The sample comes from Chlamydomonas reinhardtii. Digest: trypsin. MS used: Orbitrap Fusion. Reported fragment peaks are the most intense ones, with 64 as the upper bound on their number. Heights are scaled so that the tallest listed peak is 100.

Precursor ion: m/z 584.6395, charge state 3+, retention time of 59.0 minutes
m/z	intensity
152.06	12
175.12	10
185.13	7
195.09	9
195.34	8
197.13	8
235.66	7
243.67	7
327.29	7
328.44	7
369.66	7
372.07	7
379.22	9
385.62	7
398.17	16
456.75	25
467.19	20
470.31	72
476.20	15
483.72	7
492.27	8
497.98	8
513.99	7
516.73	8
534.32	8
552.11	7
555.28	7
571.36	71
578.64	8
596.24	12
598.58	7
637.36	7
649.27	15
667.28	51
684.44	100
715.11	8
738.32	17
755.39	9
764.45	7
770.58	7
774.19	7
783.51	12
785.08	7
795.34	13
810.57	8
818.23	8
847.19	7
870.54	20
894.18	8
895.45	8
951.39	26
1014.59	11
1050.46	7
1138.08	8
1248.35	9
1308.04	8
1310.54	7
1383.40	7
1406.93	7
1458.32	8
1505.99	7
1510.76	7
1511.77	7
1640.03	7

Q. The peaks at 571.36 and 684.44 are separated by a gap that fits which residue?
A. Taking the difference yields 113.08, in agreement with leucine or isoleucine (L/I), residue mass 113.08.

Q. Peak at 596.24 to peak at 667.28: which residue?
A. Difference 71.04, in line with alanine (A) (residue mass 71.04).

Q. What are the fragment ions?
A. y1 at 175.12; y4 at 470.31; y4++ at 235.66; y5 at 571.36; y6 at 684.44; y7 at 783.51; y8 at 870.54; y10 at 1014.59; b2 at 195.09; b7 at 596.24; b8 at 667.28; b9 at 738.32; b9++ at 369.66; b10 at 795.34; b10++ at 398.17; y11-H2O++ at 534.32; b8-H2O at 649.27; b12-H2O at 951.39; b12-H2O++ at 476.20; b13-H2O at 1050.46; precursor-H2O+++ at 578.64; internal PV at 197.13

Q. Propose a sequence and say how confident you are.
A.
1) GHTADGGAAGSSVLTPVVR - secure, 99%

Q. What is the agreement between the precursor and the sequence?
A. The calculated value is m/z 584.6393, and the resulting error is +0.3 ppm.

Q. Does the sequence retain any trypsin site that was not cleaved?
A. It has none.

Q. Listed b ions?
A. b2, b7, b8, b9 and b10.